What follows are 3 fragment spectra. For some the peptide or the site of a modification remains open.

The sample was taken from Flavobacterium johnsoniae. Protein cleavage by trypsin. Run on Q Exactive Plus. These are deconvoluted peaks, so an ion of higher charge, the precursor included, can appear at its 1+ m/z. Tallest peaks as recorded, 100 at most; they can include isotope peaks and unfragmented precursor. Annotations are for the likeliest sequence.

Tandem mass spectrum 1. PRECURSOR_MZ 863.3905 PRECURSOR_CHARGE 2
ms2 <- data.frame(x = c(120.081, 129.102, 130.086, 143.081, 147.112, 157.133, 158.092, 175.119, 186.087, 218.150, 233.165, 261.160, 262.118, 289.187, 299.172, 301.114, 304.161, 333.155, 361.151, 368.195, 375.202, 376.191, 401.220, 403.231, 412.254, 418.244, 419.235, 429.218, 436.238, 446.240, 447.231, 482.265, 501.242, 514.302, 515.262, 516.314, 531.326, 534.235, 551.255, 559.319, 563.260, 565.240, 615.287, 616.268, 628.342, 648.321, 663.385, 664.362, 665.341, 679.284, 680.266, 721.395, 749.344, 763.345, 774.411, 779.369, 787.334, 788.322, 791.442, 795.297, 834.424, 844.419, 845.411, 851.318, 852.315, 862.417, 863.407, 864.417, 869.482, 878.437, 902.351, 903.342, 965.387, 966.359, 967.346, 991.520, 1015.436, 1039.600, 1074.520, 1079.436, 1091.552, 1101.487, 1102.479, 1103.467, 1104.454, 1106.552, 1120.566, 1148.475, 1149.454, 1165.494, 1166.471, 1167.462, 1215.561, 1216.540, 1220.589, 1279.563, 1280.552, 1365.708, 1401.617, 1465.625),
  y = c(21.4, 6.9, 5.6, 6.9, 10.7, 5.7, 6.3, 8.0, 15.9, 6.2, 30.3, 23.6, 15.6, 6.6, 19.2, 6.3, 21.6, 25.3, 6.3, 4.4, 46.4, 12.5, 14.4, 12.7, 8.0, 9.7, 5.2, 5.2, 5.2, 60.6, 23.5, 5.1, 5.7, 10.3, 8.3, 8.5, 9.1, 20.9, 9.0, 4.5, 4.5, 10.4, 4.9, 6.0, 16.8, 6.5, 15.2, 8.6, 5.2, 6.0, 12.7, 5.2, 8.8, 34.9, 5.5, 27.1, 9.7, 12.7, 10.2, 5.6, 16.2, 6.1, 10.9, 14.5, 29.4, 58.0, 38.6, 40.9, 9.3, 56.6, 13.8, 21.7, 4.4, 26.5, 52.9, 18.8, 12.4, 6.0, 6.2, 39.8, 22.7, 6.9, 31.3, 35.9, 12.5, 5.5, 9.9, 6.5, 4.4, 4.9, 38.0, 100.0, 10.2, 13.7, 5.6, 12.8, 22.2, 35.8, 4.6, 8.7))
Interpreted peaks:
y1	175.119
y2	304.161
y4	565.240
y5	680.266
y6	795.297
y7	852.315
y8	967.346
y10	1167.462
y11	1280.552
y13	1465.625
b2	261.160
b3	375.202
b4	446.240
b5	559.319
y1-NH3	158.092
y4-CH4SO	501.242
y5-CH4SO	616.268
y7-CH4SO	788.322
y8-CH4SO	903.342
y10-CH4SO	1103.467
y10-H2O	1149.454
y11-CH4SO	1216.540
y13-CH4SO	1401.617
b4-NH3	429.218
b6-H2O	628.342
a2	233.165
a4	418.244
a5	531.326
int(NAI)	299.172
int(FNA)	333.155
immonium F	120.081
Proposed sequence: IFNAISLN(deam)GDN(deam)M(ox)NER
Reliability: likely
Other possibilities: IFNAISLN(deam)GDNM(ox)N(deam)ER (long shot)
Taxon: Flavobacterium johnsoniae

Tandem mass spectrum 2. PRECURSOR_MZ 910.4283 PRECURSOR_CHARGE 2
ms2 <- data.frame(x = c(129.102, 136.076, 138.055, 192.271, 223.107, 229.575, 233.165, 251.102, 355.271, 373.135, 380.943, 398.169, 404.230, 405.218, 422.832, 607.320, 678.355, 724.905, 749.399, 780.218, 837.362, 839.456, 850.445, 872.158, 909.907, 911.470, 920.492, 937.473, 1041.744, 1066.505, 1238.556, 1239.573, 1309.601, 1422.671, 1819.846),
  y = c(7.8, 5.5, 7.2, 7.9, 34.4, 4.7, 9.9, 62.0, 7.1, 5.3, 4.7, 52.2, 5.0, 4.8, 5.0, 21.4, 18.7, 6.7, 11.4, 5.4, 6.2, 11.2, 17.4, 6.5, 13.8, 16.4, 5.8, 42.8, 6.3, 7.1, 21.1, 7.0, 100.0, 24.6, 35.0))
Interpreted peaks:
y5	607.320
y6	678.355
y7	749.399
y8	850.445
y9	937.473
y10	1066.505
y11	1238.556
y12	1309.601
y13	1422.671
b2	251.102
b3	398.169
y1-H2O	129.102
y3-H2O	404.230
y3-NH3	405.218
a2	223.107
precursor	1819.846
int(AD(cam)E)	373.135
immonium Y	136.076
Proposed sequence: SYFIAD(cam)ESTAAGQQFK
Reliability: likely
Other possibilities: SYFIADE(cam)STAAGQQFK (long shot)

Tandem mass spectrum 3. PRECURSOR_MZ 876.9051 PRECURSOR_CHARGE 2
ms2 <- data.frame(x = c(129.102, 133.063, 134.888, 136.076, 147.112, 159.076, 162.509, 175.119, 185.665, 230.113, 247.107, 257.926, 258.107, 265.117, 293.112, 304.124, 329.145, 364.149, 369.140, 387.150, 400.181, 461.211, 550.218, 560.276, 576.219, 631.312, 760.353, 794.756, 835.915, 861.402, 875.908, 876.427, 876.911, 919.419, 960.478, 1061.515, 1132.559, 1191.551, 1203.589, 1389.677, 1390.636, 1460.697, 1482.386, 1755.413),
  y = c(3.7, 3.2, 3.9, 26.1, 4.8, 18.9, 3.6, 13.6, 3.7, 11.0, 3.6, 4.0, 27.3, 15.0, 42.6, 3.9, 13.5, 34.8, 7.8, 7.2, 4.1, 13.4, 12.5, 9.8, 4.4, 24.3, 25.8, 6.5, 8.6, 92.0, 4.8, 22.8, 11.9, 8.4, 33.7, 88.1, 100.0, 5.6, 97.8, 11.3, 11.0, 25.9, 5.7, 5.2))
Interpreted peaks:
y1	175.119
y4	461.211
y5	560.276
y6	631.312
y7	760.353
y8	861.402
y9	960.478
y10	1061.515
y11	1132.559
y12	1203.589
y13	1389.677
y14	1460.697
b2	293.112
b3	364.149
b4	550.218
a2	265.117
int(AE(cam)-CO)	230.113
int(AE(cam))	258.107
int(AE(cam)A)	329.145
int(EAE(cam)-H2O)	369.140
int(EAE(cam))	387.150
int(AE(cam)AA)	400.181
immonium Y	136.076
Proposed sequence: YEAE(cam)AATVTEAVNGDR
Reliability: very likely
Modified residues: carbamidomethylation on E4